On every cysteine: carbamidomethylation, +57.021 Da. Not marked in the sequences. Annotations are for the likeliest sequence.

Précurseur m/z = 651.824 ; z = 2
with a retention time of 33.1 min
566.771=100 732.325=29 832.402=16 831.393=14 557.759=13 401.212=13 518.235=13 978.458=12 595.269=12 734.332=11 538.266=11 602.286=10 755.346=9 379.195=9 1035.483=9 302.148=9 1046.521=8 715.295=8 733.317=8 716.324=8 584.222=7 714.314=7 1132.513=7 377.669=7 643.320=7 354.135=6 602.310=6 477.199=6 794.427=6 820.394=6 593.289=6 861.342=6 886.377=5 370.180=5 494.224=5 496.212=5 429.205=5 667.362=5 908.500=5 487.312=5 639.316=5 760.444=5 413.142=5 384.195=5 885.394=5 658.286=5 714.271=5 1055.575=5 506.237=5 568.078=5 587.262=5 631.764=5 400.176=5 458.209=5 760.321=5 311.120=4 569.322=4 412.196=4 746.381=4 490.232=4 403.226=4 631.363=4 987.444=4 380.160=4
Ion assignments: y3 379.195; y4 494.224; y5 595.269; y6 732.325; y7 831.393; y8 978.458; y9 1035.483; y10^2 566.771; y11^2 602.286; y4-NH3 477.199; y6-H2O 714.314; y6-NH3 715.295; y10-H2O^2 557.759; y11-H2O^2 593.289; PGF internal 302.148; HTD internal 354.135; PGFV internal 401.212; PGFVHT internal 639.316
Putative peptide: VAPGFVHTDMTK (confident)
PTMs: none; Formula: C58H91N15O17S; Theoretical neutral mass: 1301.6438 Da; Measured neutral mass: 1301.633 Da

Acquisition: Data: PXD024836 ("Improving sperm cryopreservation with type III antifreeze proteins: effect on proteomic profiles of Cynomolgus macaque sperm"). Recorded for this sample: organism: Macaca fascicularis; material: sperm. Proteins were subjected to digestion with trypsin. Instrument used: timsTOF Pro.